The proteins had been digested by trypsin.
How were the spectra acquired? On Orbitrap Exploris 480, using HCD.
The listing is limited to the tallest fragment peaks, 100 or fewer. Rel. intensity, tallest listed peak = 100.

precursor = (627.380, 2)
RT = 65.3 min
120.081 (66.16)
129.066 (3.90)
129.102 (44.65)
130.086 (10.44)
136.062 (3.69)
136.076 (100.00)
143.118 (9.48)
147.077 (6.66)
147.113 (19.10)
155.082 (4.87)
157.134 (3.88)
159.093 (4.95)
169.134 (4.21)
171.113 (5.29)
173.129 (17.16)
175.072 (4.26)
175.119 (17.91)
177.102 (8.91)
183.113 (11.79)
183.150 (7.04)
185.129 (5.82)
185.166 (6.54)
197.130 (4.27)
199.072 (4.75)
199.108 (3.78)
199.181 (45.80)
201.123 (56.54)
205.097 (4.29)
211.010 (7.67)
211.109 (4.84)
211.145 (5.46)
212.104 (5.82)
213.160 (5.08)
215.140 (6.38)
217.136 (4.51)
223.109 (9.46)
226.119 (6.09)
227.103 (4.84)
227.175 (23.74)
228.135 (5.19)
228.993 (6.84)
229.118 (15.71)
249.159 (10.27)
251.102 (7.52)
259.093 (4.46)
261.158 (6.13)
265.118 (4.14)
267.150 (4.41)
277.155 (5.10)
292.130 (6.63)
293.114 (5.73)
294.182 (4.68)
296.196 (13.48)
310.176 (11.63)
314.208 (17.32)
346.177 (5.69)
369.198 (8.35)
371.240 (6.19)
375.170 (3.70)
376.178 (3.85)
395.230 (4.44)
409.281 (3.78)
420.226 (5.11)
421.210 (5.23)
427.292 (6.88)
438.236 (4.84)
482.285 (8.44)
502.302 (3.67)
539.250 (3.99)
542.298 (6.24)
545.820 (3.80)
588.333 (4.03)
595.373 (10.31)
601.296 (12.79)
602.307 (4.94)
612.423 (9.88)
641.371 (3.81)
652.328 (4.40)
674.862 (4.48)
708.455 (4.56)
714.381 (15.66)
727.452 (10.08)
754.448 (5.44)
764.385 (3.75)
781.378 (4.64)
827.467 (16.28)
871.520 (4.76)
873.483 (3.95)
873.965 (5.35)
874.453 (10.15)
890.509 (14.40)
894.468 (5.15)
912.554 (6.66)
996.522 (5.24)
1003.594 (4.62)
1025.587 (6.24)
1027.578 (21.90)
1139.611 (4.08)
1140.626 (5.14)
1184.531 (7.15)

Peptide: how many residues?
10 residues.

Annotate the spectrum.
147.113 → y1 +K
310.176 → y2 +Y
438.236 → y3 +Q
601.296 → y4 +Y
714.381 → y5 +L
827.467 → y6 +I
1027.578 → y8 +SI
227.175 → b2 +LL
314.208 → b3 +S
427.292 → b4 +I
129.102 → y1-18
130.086 → y1-17
420.226 → y3-18
421.210 → y3-17
296.196 → b3-18
409.281 → b4-18
199.181 → a2
136.076 → imm. Y

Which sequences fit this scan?
LLSIILYQYK
How sure: 0.99

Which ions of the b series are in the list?
b2, b3 and b4.

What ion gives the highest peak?
m/z 136.076 represents imm. Y, namely the immonium ion of tyrosine.